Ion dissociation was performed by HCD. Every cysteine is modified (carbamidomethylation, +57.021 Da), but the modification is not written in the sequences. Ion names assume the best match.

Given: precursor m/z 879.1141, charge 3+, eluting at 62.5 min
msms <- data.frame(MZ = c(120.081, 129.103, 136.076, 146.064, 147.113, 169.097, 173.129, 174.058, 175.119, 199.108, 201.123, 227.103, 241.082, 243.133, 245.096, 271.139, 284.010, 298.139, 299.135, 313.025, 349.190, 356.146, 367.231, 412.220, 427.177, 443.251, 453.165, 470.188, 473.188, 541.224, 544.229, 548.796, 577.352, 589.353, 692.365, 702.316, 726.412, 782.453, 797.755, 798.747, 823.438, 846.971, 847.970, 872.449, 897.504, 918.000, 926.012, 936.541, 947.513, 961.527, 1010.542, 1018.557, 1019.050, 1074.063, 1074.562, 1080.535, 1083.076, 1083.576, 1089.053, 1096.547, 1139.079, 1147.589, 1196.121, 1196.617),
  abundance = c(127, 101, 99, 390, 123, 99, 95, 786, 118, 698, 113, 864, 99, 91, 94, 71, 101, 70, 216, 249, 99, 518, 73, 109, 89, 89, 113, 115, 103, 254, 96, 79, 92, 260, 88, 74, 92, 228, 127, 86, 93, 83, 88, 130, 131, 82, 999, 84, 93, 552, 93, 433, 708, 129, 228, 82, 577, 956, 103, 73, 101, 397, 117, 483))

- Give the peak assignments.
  {"y5": 577.352, "y6(2+)": 367.231, "y9(2+)": 548.796, "y13(2+)": 782.453, "y14(2+)": 846.971, "y15(2+)": 897.504, "y16(2+)": 926.012, "y17(2+)": 961.527, "y18(2+)": 1018.557, "y19(2+)": 1083.076, "y20(2+)": 1147.589, "y21(2+)": 1196.121, "y21(3+)": 797.755, "b1": 174.058, "b2": 245.096, "y19-H2O(2+)": 1074.063, "y19-NH3(2+)": 1074.562, "y20-NH3(2+)": 1139.079, "a1": 146.064, "APE internal": 298.139, "PEE internal": 356.146, "PEEN internal": 470.188, "PEENA internal": 541.224, "imm. F": 120.081, "y18(2+) M+1": 1019.050, "y19(2+) M+1": 1083.576}

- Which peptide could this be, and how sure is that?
  1. (ac)-MAPEENAGTELLLQSFERRFLAA: firm, 99%